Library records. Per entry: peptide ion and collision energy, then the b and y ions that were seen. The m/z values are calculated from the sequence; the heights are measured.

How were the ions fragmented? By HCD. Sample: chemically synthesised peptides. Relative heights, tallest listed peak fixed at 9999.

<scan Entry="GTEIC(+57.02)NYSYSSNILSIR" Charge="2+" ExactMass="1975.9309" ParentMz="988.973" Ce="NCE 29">
<Mz>159.076 175.119 288.119 288.203 375.235 401.203 488.319 601.403 715.446 802.478 838.340 889.510 1052.573 1139.605 1302.669 1416.712 1576.742</Mz>
<i>300 1500 2700 900 3401 1200 2700 800 900 1600 900 4799 3701 9999 3601 3798 3100</i>
<ann>"b2" "y1" "b3" "y2" "y3" "b4" "y4" "y5" "y6" "y7" "b7" "y8" "y9" "y10" "y11" "y12" "y13"</ann>
</scan>

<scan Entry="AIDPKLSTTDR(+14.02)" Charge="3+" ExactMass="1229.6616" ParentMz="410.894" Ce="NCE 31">
<Mz>185.128 189.135 300.155 304.162 405.209 417.738 466.264 506.257 523.777 593.289 706.373 834.468 931.521</Mz>
<i>1600 2400 400 400 900 2900 8598 1400 500 6801 9999 1600 200</i>
<ann>"b2" "y1" "b3" "y2" "y3" "y7²⁺" "y8²⁺" "y4" "y9²⁺" "y5" "y6" "y7" "y8"</ann>
</scan>

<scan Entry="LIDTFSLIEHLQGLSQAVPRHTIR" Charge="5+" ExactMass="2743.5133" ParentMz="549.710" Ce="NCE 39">
<Mz>175.119 227.175 342.202 389.251 390.235 439.770 443.250 475.288 526.310 539.317 571.660 582.833 614.675 639.375 652.369 667.886 690.064 719.075 731.916 779.464 788.458 856.987 857.474 921.508 978.050</Mz>
<i>5497 3601 1500 600 2300 1999 1999 4899 1400 1600 3000 5297 900 1200 1400 6098 900 800 8598 1000 9999 4399 4299 4099 600</i>
<ann>"y1" "b2" "b3" "y3" "y6²⁺" "y7²⁺" "b4" "y8²⁺" "y4" "y9²⁺" "y15³⁺" "y10²⁺" "y16³⁺" "y11²⁺" "y17³⁺" "y12²⁺" "y18³⁺" "y19³⁺" "y13²⁺" "y6" "y14²⁺" "y15²⁺" "b23³⁺" "y16²⁺" "y17²⁺"</ann>
</scan>

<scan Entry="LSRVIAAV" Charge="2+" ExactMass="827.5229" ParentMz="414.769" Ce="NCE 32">
<Mz>118.086 189.123 260.160 285.192 320.711 357.224 358.227 456.293 569.377 628.414 640.414 711.451 715.446</Mz>
<i>6298 3401 200 200 100 1800 200 1800 3401 300 9999 6699 1000</i>
<ann>"y1" "y2" "y3" "b5²⁺" "b6²⁺" "b3" "y7²⁺" "b4" "b5" "y6" "b6" "b7" "y7"</ann>
</scan>

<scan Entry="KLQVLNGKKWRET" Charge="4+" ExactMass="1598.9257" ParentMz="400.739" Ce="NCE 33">
<Mz>120.066 185.626 242.186 360.195 370.245 405.209 424.243 452.754 469.313 509.775 566.317 582.397 591.289 615.851 719.383 847.478 904.500</Mz>
<i>7544 526 1404 702 4563 1404 877 4563 5616 9999 3860 176 5265 877 4914 351 526</i>
<ann>"y1" "b3²⁺" "b2" "y5²⁺" "b3" "y3" "y6²⁺" "y7²⁺" "b4" "y8²⁺" "y9²⁺" "b5" "y4" "y10²⁺" "y5" "y6" "y7"</ann>
</scan>

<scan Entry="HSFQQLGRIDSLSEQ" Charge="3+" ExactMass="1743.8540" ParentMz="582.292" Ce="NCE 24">
<Mz>147.076 225.098 276.119 314.646 363.151 372.167 500.225 534.291 591.804 628.284 635.320 687.355 691.862 735.378 741.368 799.900</Mz>
<i>8197 400 900 100 800 200 300 300 900 200 1800 200 4399 5200 200 9999</i>
<ann>"y1" "b2" "y2" "b5²⁺" "y3" "b3" "b4" "b9²⁺" "b10²⁺" "b5" "b11²⁺" "y12²⁺" "b12²⁺" "b13²⁺" "b6" "b14²⁺"</ann>
</scan>